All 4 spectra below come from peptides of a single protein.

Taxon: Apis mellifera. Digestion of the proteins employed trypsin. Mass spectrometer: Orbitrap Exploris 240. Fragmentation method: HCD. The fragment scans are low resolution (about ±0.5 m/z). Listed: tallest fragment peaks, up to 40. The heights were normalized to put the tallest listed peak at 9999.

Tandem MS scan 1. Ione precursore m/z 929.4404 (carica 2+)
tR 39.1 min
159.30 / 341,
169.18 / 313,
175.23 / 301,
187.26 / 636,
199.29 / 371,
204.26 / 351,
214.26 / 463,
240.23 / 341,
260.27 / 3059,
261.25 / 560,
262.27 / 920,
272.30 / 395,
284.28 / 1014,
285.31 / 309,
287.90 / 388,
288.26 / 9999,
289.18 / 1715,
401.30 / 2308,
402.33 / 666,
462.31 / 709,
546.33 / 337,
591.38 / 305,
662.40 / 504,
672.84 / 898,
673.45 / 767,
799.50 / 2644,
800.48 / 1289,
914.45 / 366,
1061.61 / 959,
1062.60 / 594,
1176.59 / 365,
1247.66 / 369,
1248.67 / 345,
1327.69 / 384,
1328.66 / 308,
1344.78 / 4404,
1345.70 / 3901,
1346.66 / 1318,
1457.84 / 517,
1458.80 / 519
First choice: TWIIPADFDHAEAESR (99%)
Peaks accounted for:
ion	m/z
imm W	159.30
y1	175.23
a2	260.27
y2	262.27
b2	288.26
b3	401.30
b3 isotope	402.33
y4	462.31
y5	591.38
y6	662.40
y12^2+	672.84
y7	799.50
y7 isotope	800.48
y8	914.45
y9	1061.61
y9 isotope	1062.60
y10	1176.59
y11	1247.66
y11 isotope	1248.67
y12-NH3	1327.69
y12-NH3 isotope	1328.66
y12	1344.78
y12 isotope	1345.70
y13	1457.84
y13 isotope	1458.80

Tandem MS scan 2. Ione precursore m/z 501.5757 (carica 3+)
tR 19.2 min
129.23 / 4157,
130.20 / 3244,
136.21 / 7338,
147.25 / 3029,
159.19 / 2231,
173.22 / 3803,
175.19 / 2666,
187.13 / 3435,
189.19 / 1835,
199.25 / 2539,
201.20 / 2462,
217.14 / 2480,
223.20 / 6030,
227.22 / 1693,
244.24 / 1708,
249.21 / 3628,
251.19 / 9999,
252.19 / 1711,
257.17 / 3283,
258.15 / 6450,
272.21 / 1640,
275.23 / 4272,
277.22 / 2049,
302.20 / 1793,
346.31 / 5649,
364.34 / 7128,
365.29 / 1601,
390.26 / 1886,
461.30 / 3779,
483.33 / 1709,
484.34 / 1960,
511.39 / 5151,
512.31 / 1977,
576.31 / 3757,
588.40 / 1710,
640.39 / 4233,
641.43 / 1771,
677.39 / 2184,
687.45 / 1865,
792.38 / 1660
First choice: HLIFEADTDADQK (99%)
Peaks accounted for:
ion	m/z
y1	147.25
a2	223.20
b2	251.19
y2-H2O	257.17
y2	275.23
b3-H2O	346.31
b3	364.34
b3 isotope	365.29
y3	390.26
y4	461.30
a4	483.33
b4	511.39
b4 isotope	512.31
y5	576.31
b5	640.39
b5 isotope	641.43
y6	677.39
y7	792.38

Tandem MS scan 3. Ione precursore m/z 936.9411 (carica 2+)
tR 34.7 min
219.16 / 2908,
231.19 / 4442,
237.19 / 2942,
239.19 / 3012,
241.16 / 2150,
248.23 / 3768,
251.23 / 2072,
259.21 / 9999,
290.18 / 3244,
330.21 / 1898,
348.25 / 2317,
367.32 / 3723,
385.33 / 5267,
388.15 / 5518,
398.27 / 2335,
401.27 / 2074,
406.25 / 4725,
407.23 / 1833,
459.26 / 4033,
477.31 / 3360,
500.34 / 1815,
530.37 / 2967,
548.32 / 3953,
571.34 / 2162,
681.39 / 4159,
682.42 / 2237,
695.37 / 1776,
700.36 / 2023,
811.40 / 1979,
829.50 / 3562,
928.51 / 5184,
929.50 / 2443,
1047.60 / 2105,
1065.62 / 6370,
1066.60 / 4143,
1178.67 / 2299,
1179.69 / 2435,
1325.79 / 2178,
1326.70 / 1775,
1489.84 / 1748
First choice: EEFAAFLHVEEADHTK (99%)
Peaks accounted for:
ion	m/z
a2	231.19
b2-H2O	241.16
y2	248.23
b2	259.21
y3-H2O	367.32
y3	385.33
b3-H2O	388.15
b3	406.25
b3 isotope	407.23
b4-H2O	459.26
b4	477.31
y4	500.34
b5-H2O	530.37
b5	548.32
y5	571.34
b6	695.37
y6	700.36
y7-H2O	811.40
y7	829.50
y8	928.51
y8 isotope	929.50
y9-H2O	1047.60
y9	1065.62
y9 isotope	1066.60
y10	1178.67
y11	1325.79
y11 isotope	1326.70

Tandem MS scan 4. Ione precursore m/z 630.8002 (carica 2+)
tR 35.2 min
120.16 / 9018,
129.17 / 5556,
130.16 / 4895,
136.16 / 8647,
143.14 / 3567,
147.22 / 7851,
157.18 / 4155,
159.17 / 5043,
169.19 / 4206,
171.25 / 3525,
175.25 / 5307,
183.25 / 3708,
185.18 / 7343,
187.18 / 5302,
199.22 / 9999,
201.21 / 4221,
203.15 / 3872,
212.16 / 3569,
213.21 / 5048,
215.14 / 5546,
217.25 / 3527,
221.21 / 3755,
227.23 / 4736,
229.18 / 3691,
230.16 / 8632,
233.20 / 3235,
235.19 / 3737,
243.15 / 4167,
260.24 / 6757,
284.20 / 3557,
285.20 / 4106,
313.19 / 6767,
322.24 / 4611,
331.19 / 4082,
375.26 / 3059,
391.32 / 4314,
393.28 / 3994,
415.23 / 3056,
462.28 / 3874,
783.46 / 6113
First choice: DNTFSYAAMLK (99%)
Peaks accounted for:
ion	m/z
imm F	120.16
y1-H2O	129.17
imm Y	136.16
y1	147.22
b2-H2O	212.16
b2	230.16
y2	260.24
b3-H2O	313.19
b3	331.19
y3	391.32
y4	462.28
y7	783.46

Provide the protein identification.
Reticulocalbin-3 (411647, A0A7M7R8D8).

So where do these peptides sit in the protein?
DNTFSYAAMLK (153-163), EEFAAFLHVEEADHTK (183-198), TWIIPADFDHAEAESR (265-280), HLIFEADTDADQK (281-293).

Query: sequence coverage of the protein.
A total of 56 of 324 residues (17%).